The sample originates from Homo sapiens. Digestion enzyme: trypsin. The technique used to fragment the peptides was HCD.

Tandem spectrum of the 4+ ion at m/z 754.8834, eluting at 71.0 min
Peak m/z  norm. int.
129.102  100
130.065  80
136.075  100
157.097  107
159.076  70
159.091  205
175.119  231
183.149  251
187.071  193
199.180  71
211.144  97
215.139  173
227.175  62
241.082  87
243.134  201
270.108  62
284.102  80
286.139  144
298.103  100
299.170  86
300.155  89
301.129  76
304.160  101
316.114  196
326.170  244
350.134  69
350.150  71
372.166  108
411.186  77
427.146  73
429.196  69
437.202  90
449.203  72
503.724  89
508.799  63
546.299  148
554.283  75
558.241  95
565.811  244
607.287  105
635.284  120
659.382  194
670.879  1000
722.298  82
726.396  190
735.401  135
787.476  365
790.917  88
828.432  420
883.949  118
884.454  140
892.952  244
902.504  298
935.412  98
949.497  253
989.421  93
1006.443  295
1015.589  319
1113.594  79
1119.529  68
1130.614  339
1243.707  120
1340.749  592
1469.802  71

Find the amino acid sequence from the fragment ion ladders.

For the precursor at m/z 754.8834 in charge state 4+, the neutral mass is 3015.504 Da.

y ions, from the C-terminus, starting at water plus a proton (19.018):
y1 175.119: +156.101 = R
y2 304.160: +129.041 = E
y4 546.299: +242.139 = a gap (could be E + L/I, or K + N, in either order)
y5 659.382: +113.083 = L/I
y6 787.476: +128.094 = K
y7 902.504: +115.028 = D
y8 1015.589: +113.085 = L/I
y9 1130.614: +115.025 = D
y10 1243.707: +113.093 = L/I
y11 1340.749: +97.042 = P
y12 1469.802: +129.053 = E
Gap between the last y ion and the whole peptide (MH+): 1546.71 = a gap that this step does not resolve

b series from the N-terminal end, starting value H+ (1.007):
b ion 157.097: +156.090 = a gap (could be R, or G + V, in either order)
b ion 286.139: +129.042 = E
b ion 449.203: +163.064 = Y
b ion 635.284: +186.081 = W
b ion 935.412: +300.128 = a gap (could be H + Y, or N + W, in either order)
b ion 1006.443: +71.031 = A
b ion 1119.529: +113.086 = L/I

From b 1119.529, y 1469.802 and the neutral mass: 428.19 = a gap that this step does not resolve

These singly charged ions give only part of the sequence: [156.090]EYW[300.128]AL[428.19]EPLDLDKL[242.139]ER. Mass does not tell L from I, so L stands for either.

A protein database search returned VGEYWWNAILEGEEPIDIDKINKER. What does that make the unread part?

- VG: calculated 156.090, observed 156.090
- WN: calculated 300.122, observed 300.128
- LEGE: calculated 428.191, observed 428.19
- NK: calculated 242.138, observed 242.139
The peptide's calculated mass is 3015.498 Da.

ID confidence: 99%
Fragment matches:
mz,ion
129.102,a2
136.075,imm. Y
157.097,b2
159.076,GE-CO internal
159.091,imm. W
175.119,y1
183.149,PI-CO internal
187.071,GE internal
199.180,IL-CO internal
211.144,PI internal
215.139,LE-CO internal
227.175,IL internal
243.134,LE internal
286.139,b3
298.103,EGE-H2O internal
299.170,NAI internal
300.155,LEG internal
301.129,WN internal
304.160,y2
316.114,EGE internal
326.170,PID internal
350.134,GEY internal
350.150,YW internal
372.166,WNA internal
429.196,LEGE internal
449.203,b4
546.299,y4
554.283,PIDID internal
558.241,WWNA internal
565.811,y9^2+
607.287,a5
635.284,b5
659.382,y5
670.879,y11^2+
726.396,y12-H2O^2+
735.401,y12^2+
787.476,y6
790.917,y13-H2O^2+
828.432,y14^2+
883.949,y15-H2O^2+
884.454,y15-H2O^2+ isotope
892.952,y15^2+
902.504,y7
935.412,b7
949.497,y16^2+
989.421,b8-NH3
1006.443,b8
1015.589,y8
1113.594,y9-NH3
1119.529,b9
1130.614,y9
1243.707,y10
1340.749,y11
1469.802,y12